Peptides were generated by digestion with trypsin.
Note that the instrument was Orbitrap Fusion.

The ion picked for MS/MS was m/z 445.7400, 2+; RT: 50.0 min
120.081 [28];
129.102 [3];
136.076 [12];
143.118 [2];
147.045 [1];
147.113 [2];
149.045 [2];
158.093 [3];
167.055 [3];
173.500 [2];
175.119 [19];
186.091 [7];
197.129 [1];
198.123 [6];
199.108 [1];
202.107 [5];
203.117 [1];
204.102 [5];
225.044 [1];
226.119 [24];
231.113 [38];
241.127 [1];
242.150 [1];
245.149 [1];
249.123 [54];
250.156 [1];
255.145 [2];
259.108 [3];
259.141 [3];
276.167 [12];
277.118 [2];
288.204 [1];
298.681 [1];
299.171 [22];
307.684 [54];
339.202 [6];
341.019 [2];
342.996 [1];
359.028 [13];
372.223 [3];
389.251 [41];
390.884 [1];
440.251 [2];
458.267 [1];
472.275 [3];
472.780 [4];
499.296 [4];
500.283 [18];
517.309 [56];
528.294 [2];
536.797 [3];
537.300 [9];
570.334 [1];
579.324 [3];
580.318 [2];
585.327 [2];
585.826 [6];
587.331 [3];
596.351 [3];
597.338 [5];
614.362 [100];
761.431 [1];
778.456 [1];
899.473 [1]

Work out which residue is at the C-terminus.
It is arginine (R).

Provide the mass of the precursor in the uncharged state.
First m/z − 1.00728, then × 2: 889.465 Da.

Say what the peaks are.
175.12  y1
276.17  y2
389.25  y3
517.31  y4
614.36  y5
307.68  y5++
761.43  y6
277.12  b2
158.09  y1-NH3
259.14  y2-NH3
372.22  y3-NH3
499.30  y4-H2O
500.28  y4-NH3
250.16  y4-H2O++
596.35  y5-H2O
597.34  y5-NH3
298.68  y5-H2O++
299.17  y5-NH3++
259.11  b2-H2O
249.12  a2
198.12  int PQ-CO
226.12  int PQ
242.15  int QL
339.20  int PQL
440.25  int PQLT
120.08  imm. F

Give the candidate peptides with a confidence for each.
EFPQLTR (99%)

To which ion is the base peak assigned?
The m/z 614.362 peak is y5, meaning the last 5 residues (PQLTR), charge 1+.